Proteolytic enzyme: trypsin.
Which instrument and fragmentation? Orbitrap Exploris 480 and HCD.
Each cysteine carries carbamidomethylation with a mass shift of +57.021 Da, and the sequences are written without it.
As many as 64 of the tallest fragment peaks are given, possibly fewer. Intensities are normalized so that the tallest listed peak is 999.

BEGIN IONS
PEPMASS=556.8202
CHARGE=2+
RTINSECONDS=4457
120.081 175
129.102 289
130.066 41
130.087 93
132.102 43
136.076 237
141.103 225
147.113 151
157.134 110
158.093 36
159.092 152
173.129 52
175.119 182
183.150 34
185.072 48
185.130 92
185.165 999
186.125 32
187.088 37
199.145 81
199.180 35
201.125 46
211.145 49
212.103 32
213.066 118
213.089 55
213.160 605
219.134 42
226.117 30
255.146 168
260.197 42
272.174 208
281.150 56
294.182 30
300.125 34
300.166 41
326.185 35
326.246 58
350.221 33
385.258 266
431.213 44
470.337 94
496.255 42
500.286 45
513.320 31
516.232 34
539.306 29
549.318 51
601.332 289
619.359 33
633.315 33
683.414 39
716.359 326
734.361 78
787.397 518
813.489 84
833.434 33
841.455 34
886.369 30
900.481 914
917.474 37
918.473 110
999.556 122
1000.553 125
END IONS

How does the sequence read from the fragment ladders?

The neutral mass of the precursor (m/z 556.8202, 2+) is 1111.626 Da.

y ions read from the C-terminal end; the starting point is water plus a proton (19.018):
y1 175.119: +156.101 = R
y2 272.174: +97.055 = P
y3 385.258: +113.084 = L/I
y4 500.286: +115.028 = D
y5 601.332: +101.046 = T
y6 716.359: +115.027 = D
y7 787.397: +71.038 = A
y8 900.481: +113.084 = L/I
y9 999.556: +99.075 = V
Remainder from the last y ion to MH+: 113.08 = L/I

In the b series, reading runs from the N-terminus and begins at a proton (1.007):
b2 213.160: +212.153 = a gap that fits L/I + V (order open)
b3 326.246: +113.086 = L/I

The sequence assigned to this spectrum is IVLADTDLPR, and its computed mass is 1111.624 Da. These steps cannot tell L from I.

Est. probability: 0.99
Fragment matches: {"185.17": "a2", "900.48": "y8", "213.16": "b2", "787.40": "y7", "716.36": "y6", "601.33": "y5", "385.26": "y3", "272.17": "y2", "175.12": "y1", "255.15": "y2-17", "1000.55": "y9 isotope", "999.56": "y9", "157.13": "internal LA-28", "185.13": "internal LA", "326.25": "b3", "211.15": "internal LP", "500.29": "y4", "158.09": "y1-17", "183.15": "internal LP-28"}